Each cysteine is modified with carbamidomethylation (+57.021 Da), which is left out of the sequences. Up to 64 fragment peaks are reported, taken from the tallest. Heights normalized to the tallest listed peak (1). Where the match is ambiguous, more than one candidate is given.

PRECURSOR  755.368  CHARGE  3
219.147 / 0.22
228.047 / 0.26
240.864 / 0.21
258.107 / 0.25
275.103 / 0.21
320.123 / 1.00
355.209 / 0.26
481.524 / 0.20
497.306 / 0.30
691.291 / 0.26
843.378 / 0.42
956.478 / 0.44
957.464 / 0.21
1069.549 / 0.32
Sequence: DGFVFGEAGALMLIETEEHAK (90%)
Chemical formula: C101H154N24O33S
Monoisotopic mass: 2263.0831 Da
Matched intensity: 59%
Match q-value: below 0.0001
Taxon: Mycobacterium tuberculosis
Precursor neutral mass: 2263.082 Da
Fragment annotation:
219.147 / 0.22 <unknown>
228.047 / 0.26 <unknown>
240.864 / 0.21 <unknown>
258.107 / 0.25 <internal GEA>
275.103 / 0.21 <unknown>
320.123 / 1.00 <b3>
355.209 / 0.26 <y3>
481.524 / 0.20 <unknown>
497.306 / 0.30 <unknown>
691.291 / 0.26 <unknown>
843.378 / 0.42 <y7>
956.478 / 0.44 <y8>
957.464 / 0.21 <unknown>
1069.549 / 0.32 <y9>

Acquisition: Species: Mycobacterium tuberculosis. Proteogenomic and multi-omics characterisation of Mycobacterium tuberculosis strain RUS_B0, a representative of the Beijing B0/W148 cluster, compared with reference strain H37Rv. Label-free proteomics of cultured cells was combined with genome and RNA-seq data to find expression differences, correct gene start sites and identify new genes; the H37Rv proteome came from a separate dataset. Recorded for this sample: material: cells; medium: Middlebrook 7H9 with OADC; extract: whole-cell lysate, in-gel trypsin digest. The protease used was trypsin. These spectra were measured on Q Exactive.